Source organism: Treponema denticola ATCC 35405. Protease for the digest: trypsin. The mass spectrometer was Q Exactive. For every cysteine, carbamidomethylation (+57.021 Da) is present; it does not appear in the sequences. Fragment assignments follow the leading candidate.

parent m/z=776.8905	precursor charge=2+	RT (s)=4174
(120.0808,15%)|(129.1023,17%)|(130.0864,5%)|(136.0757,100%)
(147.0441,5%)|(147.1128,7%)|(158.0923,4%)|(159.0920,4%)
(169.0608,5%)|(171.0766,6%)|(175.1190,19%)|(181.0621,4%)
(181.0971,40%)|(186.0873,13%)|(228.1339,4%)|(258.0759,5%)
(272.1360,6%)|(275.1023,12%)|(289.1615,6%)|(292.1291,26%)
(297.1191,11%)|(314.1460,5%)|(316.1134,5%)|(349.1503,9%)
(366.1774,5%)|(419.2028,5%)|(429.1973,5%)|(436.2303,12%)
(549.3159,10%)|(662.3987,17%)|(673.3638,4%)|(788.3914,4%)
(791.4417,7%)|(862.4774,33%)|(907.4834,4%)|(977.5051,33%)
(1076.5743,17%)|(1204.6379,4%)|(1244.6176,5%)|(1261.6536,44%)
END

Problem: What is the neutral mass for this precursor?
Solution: The calculation (m/z − 1.00728) × 2 returns 1551.766 Da.

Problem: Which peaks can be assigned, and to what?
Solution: 120.0808 is immonium F; 136.0757 is immonium Y; 158.0923 is y1-NH3; 175.1190 is y1; 186.0873 is internal QG; 228.1339 is internal QV; 272.1360 is y2-NH3; 275.1023 is b2-NH3; 289.1615 is y2; 292.1291 is b2; 314.1460 is internal QGQ; 316.1134 is internal DAE; 349.1503 is b3; 419.2028 is y3-NH3; 429.1973 is internal DAEL; 436.2303 is y3; 549.3159 is y4; 662.3987 is y5; 791.4417 is y6; 862.4774 is y7; 977.5051 is y8; 1076.5743 is y9; 1204.6379 is y10; 1244.6176 is y11-NH3; 1261.6536 is y11

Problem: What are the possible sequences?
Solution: YQGQVDAELLFNR
Match probability: 0.99

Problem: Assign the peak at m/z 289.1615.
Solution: At m/z 289.1615: y2, corresponding to the last 2 residues (NR), charge 1+.

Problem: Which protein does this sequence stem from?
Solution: UDP-N-acetylmuramate--L-alanine ligase (murC, Q73NR7), residues 417 to 429.

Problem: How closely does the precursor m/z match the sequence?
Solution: A theoretical m/z of 776.8914 puts the error at -1.1 ppm.

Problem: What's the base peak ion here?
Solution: The peak at m/z 136.0757 is immonium Y: the immonium ion of tyrosine.